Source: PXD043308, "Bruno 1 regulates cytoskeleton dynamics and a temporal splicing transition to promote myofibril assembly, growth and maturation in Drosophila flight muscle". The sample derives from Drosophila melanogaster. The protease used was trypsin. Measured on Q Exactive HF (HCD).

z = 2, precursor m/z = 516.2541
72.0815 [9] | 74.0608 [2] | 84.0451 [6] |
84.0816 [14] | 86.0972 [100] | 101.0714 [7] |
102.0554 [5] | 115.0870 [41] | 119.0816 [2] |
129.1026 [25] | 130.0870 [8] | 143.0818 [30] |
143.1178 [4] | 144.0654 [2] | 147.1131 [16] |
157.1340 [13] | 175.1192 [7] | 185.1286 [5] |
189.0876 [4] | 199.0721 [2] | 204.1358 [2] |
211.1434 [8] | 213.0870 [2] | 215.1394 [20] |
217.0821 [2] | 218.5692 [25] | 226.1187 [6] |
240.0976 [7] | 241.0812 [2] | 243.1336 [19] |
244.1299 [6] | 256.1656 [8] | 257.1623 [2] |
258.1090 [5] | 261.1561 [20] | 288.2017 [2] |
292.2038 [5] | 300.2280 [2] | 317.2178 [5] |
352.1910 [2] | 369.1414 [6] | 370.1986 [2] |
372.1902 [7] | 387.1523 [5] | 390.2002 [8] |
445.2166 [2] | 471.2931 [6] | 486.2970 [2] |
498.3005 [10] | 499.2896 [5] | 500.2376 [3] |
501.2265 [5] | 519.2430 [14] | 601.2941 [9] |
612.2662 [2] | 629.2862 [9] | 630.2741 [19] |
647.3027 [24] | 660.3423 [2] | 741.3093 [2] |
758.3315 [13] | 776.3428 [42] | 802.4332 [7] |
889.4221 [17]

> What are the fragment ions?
[(147.1131, "y1 +K"), (261.1561, "y2 +N"), (390.2002, "y3 +E"), (519.2430, "y4 +E"), (647.3027, "y5 +Q"), (776.3428, "y6 +E"), (889.4221, "y7 +L"), (445.2166, "y7(2+)"), (143.0818, "b2 +AA"), (256.1656, "b3 +L"), (129.1026, "y1-H2O"), (130.0870, "y1-NH3"), (244.1299, "y2-NH3"), (372.1902, "y3-H2O"), (501.2265, "y4-H2O"), (629.2862, "y5-H2O"), (630.2741, "y5-NH3"), (758.3315, "y6-H2O"), (115.0870, "a2"), (157.1340, "internal AL-CO"), (185.1286, "internal AL"), (215.1394, "internal LE-CO"), (240.0976, "internal EQ-H2O"), (243.1336, "internal LE"), (258.1090, "internal EQ"), (369.1414, "internal EQE-H2O"), (387.1523, "internal EQE"), (500.2376, "internal LEQE"), (84.0451, "imm E-H2O"), (84.0816, "imm K-NH3"), (86.0972, "imm L/I"), (101.0714, "imm Q"), (102.0554, "imm E")]

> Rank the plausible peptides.
AALEQEENK [99%]

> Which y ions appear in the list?
y1, y2, y3, y4, y5, y6 and y7.

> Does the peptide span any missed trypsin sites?
No missed cleavages.

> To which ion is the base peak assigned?
m/z 86.0972 = imm L/I; the immonium ion of leucine or isoleucine.

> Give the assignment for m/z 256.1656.
The peak at m/z 256.1656 is the ion b3, which here means the first 3 residues (AAL), charge 1+.